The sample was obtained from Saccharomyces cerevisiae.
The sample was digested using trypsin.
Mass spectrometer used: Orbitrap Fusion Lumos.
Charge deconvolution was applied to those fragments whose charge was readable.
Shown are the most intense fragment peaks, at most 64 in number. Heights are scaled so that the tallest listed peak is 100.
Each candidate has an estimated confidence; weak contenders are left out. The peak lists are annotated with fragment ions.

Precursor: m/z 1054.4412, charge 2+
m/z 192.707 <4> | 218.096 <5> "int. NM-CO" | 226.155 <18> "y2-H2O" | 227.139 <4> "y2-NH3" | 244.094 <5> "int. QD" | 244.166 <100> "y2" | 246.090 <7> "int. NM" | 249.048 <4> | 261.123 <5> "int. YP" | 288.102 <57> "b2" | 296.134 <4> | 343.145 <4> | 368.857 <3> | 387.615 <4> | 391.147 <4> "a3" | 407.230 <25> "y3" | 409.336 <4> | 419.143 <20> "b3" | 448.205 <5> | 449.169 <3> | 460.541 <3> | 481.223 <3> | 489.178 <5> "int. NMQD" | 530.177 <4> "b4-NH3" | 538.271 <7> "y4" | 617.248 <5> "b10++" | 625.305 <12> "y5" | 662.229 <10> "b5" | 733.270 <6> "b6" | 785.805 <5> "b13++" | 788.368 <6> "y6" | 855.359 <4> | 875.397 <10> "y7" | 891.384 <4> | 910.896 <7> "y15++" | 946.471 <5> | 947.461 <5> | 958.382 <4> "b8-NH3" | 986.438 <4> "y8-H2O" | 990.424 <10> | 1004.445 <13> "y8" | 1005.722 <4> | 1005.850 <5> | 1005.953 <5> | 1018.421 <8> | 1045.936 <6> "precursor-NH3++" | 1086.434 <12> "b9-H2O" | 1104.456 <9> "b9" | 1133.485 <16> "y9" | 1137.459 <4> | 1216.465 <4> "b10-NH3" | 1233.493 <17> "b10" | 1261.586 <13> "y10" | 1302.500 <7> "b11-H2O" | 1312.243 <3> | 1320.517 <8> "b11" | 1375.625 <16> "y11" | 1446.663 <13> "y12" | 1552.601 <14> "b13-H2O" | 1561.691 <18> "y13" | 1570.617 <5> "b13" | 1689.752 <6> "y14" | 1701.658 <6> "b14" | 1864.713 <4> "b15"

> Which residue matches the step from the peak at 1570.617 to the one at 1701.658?
Difference 131.041, in line with methionine (M) (residue mass 131.040).

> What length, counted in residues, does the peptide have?
17 residues long.

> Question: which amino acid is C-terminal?
The residue is lysine (K).

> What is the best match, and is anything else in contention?
[Acetyl]-MNMQDANKEESYSMYPK, probability 99%

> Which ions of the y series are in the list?
y2, y3, y4, y5, y6, y7, y8, y9, y10, y11, y12, y13, y14 and y15.